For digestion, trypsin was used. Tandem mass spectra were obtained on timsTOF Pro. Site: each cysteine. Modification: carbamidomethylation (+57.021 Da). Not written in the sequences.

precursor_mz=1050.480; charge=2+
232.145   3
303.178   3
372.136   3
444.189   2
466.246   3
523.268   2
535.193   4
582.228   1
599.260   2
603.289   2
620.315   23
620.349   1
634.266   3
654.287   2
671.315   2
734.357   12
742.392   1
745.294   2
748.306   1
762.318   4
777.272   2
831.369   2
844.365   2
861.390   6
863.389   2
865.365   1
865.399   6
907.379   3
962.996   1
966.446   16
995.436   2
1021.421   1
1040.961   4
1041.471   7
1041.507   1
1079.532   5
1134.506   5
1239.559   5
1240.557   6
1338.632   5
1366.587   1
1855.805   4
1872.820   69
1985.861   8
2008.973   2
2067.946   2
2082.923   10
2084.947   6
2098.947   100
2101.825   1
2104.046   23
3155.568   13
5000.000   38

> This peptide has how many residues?
18 residues long.

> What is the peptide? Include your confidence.
LNPNCYVCITMNPGYAGR
Confidence in the match: high

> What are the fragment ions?
303.178	y3
372.136	internal PNC
444.189	internal TMNP
466.246	y4
523.268	y5
535.193	internal PNCY
582.228	b5-NH3
599.260	b5
603.289	y6-NH3
620.315	y6
634.266	internal PNCYV
734.357	y7
745.294	b6-NH3
762.318	b6
831.369	y14++
844.365	b7-NH3
861.390	b7
865.399	y8
966.446	y9
1021.421	b8
1041.471	parent-H2O++
1079.532	y10
1134.506	b9
1239.559	y11
1240.557	y11 iso1
1338.632	y12
1366.587	b11
1855.805	y16-NH3
1872.820	y16